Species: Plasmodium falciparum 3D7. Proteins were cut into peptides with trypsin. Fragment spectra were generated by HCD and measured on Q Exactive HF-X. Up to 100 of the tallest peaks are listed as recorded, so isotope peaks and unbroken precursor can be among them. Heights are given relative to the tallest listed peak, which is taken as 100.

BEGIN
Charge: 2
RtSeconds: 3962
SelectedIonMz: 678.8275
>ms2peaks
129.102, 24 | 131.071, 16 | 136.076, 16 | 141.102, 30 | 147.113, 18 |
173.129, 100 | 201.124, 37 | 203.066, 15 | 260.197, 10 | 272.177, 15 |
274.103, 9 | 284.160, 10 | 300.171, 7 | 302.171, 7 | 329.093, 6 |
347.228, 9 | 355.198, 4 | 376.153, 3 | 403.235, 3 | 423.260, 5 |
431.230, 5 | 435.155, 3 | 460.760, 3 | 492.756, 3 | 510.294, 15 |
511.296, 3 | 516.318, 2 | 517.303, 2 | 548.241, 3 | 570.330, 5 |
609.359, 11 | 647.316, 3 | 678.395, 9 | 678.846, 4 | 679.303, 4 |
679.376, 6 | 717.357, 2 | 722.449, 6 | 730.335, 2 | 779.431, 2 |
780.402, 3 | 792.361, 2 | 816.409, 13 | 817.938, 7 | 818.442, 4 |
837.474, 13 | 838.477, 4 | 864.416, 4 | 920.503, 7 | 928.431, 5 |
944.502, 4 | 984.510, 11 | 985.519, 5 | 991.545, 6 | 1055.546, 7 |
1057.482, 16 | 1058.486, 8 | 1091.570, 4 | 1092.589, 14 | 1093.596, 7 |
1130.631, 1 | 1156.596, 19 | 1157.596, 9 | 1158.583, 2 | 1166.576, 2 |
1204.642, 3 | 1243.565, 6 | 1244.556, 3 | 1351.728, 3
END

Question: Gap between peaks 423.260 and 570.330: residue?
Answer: The observed gap, 147.070, agrees with the residue mass of phenylalanine (F), 147.068.

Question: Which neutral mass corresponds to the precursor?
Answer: 1355.640 Da, which is the difference m/z − 1.00728 multiplied by 2.

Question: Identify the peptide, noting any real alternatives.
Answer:
  IWEDNEFYLK 99%

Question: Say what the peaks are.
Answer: 147.11 is y1+, 260.20 is y2+, 423.26 is y3+, 570.33 is y4+, 1057.48 is y8+, 1243.57 is y9+, 300.17 is b2+, 129.10 is y1-H2O+, 272.18 is a2+, 136.08 is imm Y, 1058.49 is y8+ isotope
Probably co-isolated: TVTAM[+15.9949]DIVYSLK [z=2] - 201.12 is b2+, 302.17 is b3+, 347.23 is y3+, 510.29 is y4+, 609.36 is y5+, 722.45 is y6+, 837.47 is y7+, 984.51 is y8+, 1055.55 is y9+, 1156.60 is y10+